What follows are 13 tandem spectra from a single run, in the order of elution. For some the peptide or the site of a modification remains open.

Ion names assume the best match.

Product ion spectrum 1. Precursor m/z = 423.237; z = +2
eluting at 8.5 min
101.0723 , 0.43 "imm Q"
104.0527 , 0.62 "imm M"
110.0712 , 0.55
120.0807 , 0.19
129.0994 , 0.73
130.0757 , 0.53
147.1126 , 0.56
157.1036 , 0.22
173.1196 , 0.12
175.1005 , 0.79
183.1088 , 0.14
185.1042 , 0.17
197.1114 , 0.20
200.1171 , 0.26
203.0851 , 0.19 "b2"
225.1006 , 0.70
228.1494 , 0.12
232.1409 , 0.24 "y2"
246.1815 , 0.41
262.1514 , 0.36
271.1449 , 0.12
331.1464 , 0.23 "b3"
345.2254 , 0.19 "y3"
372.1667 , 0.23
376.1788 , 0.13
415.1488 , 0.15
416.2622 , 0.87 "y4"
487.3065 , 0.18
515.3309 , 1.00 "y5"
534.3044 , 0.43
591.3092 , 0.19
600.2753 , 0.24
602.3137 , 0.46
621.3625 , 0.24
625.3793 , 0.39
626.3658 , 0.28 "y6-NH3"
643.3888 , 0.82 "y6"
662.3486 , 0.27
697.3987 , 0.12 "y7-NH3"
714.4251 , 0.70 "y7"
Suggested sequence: MAQVAIGR
How sure: 0.99
Competing matches: none found
Bonds covered: 6 of 7
Cleavage: one end was not made by the enzyme

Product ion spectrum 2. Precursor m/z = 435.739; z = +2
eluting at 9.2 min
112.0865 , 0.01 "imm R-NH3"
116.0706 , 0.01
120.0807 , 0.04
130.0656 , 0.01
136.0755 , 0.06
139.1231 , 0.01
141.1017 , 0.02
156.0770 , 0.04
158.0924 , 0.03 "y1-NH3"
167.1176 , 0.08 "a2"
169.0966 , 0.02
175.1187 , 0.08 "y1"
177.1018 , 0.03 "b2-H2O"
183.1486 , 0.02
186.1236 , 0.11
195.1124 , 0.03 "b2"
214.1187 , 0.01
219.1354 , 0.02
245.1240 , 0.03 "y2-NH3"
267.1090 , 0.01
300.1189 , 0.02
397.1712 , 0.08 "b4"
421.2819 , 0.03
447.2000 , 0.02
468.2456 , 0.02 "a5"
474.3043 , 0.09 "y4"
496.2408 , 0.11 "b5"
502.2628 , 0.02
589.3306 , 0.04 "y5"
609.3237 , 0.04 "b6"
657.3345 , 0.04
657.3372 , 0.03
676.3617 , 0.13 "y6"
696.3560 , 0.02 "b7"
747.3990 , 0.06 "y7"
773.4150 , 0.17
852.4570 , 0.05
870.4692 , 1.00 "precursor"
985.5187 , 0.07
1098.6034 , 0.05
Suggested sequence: [Delta:H(2)C(2)]-PASDVLSR
How sure: 0.85
Competing matches: none of these (0.15)
Bonds covered: 7 of 7

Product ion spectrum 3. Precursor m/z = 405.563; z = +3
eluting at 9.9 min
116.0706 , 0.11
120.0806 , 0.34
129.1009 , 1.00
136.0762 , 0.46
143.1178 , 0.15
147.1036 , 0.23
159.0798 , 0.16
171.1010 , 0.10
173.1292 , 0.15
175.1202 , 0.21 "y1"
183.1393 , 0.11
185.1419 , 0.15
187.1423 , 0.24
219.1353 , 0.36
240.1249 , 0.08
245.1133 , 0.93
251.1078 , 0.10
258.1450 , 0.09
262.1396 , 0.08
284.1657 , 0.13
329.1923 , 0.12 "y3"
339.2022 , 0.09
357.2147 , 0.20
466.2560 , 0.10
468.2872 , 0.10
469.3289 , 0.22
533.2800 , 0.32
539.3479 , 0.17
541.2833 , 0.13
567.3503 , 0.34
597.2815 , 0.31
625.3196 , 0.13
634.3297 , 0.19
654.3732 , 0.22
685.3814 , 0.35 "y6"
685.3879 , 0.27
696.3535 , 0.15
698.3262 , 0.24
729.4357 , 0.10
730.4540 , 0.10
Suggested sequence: TGTVGIPMKPGR isolated at M+1
How sure: 0.50
Competing matches: none of these (0.50)

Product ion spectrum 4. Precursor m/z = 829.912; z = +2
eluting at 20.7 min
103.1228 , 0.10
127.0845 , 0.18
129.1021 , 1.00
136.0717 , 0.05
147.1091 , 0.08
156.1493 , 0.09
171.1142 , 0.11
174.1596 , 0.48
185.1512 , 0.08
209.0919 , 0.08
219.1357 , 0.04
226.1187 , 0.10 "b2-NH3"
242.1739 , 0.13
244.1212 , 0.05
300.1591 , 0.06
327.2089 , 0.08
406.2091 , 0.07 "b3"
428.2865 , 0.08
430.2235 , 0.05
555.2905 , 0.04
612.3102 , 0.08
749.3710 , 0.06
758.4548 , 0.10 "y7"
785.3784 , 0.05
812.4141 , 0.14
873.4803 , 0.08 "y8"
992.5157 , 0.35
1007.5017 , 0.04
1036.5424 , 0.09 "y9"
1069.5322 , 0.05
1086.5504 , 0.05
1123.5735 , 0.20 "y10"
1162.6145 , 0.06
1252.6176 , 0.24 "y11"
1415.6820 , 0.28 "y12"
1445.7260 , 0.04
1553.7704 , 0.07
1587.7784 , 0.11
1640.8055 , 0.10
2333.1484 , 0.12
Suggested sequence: NKYESYDAALSLQR isolated at M+1
How sure: 0.90
Competing matches: none found
Bonds covered: 6 of 13

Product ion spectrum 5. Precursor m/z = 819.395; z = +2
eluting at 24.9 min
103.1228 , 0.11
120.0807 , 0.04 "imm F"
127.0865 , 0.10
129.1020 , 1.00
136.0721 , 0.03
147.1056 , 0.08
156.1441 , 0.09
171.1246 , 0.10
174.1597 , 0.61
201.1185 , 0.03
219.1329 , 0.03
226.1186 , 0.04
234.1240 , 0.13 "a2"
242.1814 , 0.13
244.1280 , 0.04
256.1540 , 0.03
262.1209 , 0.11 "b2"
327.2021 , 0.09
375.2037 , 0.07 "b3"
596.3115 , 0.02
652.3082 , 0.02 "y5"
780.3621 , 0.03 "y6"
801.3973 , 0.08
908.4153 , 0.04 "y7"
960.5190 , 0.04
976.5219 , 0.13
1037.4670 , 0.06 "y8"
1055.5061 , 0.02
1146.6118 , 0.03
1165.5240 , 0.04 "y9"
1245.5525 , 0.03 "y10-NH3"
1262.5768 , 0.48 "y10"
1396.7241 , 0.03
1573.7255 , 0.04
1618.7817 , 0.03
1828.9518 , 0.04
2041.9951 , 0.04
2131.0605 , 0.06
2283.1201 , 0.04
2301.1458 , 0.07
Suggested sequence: NFIPQEQQNTFDR isolated at M+1
How sure: 0.99
Competing matches: none found
Bonds covered: 7 of 12

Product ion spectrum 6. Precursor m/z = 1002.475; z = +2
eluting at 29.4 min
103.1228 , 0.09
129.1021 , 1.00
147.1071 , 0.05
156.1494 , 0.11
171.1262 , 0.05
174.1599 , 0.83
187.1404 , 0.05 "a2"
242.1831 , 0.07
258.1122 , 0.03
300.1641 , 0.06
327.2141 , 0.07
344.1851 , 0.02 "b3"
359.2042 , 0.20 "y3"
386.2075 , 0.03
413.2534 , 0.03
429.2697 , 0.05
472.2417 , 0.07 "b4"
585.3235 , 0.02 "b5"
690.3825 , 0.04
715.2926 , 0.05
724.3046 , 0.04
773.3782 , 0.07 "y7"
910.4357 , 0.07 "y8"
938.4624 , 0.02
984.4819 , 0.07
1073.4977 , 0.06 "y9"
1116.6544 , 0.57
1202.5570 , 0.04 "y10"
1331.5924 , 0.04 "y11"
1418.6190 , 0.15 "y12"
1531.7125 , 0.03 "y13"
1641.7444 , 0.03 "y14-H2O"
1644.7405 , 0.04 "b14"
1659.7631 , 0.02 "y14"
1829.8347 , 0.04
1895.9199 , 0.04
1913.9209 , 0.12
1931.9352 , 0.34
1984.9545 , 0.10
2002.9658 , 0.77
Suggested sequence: TLEQISEEYHGEIDPSR isolated at M+1
How sure: 0.99
Competing matches: none found
Bonds covered: 9 of 16

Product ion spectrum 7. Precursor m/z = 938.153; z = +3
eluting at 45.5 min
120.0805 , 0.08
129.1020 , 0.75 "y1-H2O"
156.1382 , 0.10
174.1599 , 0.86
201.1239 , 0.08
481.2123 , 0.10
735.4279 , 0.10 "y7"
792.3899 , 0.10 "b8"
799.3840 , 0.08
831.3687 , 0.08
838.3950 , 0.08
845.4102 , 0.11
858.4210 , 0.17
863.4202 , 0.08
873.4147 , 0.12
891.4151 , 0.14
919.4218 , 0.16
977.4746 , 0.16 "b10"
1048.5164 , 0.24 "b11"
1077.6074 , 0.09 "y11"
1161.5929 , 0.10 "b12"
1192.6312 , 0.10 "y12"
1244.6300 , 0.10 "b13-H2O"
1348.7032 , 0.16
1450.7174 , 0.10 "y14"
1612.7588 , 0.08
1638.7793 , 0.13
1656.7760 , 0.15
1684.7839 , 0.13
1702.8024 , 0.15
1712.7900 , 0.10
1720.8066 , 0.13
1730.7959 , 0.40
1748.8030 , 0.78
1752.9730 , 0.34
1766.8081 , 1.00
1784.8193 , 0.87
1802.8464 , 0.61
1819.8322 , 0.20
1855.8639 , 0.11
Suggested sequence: VDGHVGNLGQAITVEEDGSVVTVVSTTK isolated at M+1
How sure: 0.90
Competing matches: none found
Bonds covered: 8 of 27

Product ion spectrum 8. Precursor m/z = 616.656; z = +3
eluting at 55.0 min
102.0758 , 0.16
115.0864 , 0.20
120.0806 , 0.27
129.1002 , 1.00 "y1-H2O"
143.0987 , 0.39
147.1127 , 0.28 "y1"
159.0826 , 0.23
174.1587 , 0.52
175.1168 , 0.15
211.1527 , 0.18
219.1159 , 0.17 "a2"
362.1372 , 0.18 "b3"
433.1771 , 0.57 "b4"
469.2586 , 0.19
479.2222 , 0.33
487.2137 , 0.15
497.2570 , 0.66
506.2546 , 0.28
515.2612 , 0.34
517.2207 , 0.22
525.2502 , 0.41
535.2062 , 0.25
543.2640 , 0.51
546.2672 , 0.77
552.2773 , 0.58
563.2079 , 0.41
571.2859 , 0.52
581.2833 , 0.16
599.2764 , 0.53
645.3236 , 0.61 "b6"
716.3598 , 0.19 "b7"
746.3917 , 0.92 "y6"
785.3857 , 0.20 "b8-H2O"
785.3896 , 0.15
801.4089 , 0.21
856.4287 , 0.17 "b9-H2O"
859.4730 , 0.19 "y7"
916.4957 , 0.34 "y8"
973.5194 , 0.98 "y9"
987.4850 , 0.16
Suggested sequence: M[Oxidation]VDAIVASAGGIEEDIIK isolated at M+1
How sure: 0.99
Competing matches: none found
Bonds covered: 9 of 17

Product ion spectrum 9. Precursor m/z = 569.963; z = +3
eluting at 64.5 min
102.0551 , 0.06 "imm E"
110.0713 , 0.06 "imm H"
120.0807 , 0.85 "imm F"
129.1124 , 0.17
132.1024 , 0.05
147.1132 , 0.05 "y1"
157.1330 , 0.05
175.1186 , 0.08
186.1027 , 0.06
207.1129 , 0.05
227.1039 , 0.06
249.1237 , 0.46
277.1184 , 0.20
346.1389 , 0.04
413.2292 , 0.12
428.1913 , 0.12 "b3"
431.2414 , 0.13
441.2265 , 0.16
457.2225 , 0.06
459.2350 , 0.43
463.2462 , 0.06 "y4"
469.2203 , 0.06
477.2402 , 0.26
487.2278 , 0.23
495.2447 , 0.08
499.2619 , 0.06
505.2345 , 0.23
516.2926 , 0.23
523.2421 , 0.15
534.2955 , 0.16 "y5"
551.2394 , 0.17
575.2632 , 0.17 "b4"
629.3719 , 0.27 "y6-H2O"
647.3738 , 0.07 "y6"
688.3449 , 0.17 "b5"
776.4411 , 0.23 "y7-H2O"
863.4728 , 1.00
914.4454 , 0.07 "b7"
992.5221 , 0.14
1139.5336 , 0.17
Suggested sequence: [Delta:H(2)C(2)]-TYHFLPEFLASTQK
How sure: 0.80
Competing matches: none of these (0.20)

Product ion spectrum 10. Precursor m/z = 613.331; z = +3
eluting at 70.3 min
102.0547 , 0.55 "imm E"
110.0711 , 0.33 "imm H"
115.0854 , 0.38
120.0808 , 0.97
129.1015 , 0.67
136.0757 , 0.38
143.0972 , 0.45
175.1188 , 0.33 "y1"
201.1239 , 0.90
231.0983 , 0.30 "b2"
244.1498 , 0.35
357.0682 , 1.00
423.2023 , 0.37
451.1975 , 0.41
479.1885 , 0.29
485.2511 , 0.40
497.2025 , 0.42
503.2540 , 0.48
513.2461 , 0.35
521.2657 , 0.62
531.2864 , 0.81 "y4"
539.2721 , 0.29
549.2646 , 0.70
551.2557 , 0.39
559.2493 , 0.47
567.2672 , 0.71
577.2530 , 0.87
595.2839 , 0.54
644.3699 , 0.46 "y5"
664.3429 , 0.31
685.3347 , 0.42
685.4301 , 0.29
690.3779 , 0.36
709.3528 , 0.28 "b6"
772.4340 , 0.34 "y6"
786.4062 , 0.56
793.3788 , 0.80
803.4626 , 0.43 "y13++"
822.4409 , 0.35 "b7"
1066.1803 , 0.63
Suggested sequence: TELVHEILEQLDLQR isolated at M+2
How sure: 0.90
Competing matches: none found
Bonds covered: 7 of 14

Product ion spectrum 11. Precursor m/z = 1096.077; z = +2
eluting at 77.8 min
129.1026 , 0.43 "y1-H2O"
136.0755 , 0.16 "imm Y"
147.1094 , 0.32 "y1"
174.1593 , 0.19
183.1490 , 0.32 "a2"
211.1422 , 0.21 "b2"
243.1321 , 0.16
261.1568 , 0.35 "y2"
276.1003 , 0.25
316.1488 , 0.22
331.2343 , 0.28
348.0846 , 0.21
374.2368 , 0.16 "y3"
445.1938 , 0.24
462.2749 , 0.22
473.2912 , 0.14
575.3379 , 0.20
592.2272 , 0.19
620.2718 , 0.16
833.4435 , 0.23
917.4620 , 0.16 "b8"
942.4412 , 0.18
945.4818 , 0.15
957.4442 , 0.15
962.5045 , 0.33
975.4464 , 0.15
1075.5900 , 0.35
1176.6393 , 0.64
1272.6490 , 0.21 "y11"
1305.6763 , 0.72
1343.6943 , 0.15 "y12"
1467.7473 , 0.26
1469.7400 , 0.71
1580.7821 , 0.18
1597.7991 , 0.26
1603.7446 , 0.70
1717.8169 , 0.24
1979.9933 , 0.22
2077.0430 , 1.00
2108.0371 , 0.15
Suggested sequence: LPPYFDIAHFDTIADVLNK isolated at M+2
How sure: 0.75
Competing matches: none of these (0.25)

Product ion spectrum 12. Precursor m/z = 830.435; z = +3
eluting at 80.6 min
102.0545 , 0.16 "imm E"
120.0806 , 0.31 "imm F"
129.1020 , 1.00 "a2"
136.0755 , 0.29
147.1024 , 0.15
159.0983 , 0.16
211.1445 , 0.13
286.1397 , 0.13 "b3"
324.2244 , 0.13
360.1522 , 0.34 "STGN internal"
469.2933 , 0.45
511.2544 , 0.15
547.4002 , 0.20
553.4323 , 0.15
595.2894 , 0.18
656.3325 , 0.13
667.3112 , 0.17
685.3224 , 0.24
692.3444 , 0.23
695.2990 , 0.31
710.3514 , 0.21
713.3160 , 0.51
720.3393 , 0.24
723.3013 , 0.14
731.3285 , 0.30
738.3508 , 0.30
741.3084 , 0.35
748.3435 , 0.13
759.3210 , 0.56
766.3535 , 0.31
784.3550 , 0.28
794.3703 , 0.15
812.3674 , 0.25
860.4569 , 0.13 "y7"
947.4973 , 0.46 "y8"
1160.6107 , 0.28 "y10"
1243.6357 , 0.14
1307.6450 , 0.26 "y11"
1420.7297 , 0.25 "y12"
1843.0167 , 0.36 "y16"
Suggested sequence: GVESTGNPILVLM[Oxidation]NVSSTLQHFK isolated at M+2
How sure: 0.80
Competing matches: GVESTGN[Deamidated]PILVLM[Oxidation]NVSSTLQHFK isolated at M+1 (0.10)

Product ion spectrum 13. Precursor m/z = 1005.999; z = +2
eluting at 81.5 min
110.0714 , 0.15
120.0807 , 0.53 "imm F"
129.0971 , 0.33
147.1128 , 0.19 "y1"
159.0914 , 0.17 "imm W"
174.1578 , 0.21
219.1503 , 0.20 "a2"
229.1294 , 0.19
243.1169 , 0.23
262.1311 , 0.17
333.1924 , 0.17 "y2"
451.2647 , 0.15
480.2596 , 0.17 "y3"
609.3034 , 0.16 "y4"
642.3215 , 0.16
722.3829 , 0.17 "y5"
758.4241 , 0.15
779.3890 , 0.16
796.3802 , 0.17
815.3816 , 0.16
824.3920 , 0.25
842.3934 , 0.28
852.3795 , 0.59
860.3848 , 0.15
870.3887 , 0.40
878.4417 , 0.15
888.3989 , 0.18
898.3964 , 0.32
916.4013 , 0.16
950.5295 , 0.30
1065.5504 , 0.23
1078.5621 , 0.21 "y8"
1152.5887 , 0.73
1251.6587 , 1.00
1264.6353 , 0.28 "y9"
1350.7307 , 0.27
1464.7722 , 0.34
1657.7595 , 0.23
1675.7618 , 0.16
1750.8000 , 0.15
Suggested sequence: FVNQQQWNEILEFWK isolated at M+2
How sure: 0.75
Competing matches: FVN[Deamidated]QQQWNEILEFWK isolated at M+1 (0.15)

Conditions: The proteins underwent trypsin digestion.